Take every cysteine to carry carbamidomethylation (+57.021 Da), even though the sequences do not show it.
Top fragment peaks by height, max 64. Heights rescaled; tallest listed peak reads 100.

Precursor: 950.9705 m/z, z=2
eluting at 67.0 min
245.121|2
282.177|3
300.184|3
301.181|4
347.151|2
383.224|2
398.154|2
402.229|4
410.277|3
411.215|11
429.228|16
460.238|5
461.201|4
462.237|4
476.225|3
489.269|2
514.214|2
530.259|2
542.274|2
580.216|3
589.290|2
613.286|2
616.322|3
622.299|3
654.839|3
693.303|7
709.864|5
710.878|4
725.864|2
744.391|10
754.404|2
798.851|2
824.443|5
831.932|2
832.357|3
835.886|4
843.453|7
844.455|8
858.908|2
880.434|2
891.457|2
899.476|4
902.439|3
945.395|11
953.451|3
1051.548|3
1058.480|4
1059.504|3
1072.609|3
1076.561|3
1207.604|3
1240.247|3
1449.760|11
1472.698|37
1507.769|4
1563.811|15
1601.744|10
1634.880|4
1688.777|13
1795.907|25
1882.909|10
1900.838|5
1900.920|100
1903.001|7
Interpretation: VLSEPFAVINADDYYGK
Chance of being right: 0.90
PTMs: none | Molecular formula: C88H129N19O28 | Calculated mass: 1899.9254 Da | Precursor error: +0.5 ppm | Bonds covered: 7 of 16
Assigned peaks: 530.259: y4, 945.395: y8, 1058.480: y9 +I, 1472.698: y13, 1601.744: y14 +E, 1688.777: y15 +S, 429.228: b4, 744.391: b7 +PFA, 843.453: b8 +V, 835.886: y15-H2O 2+, 282.177: b3-H2O, 1900.920: parent, 461.201: SEPF internal, 844.455: b8 M+1

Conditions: Proteolysis was carried out with trypsin.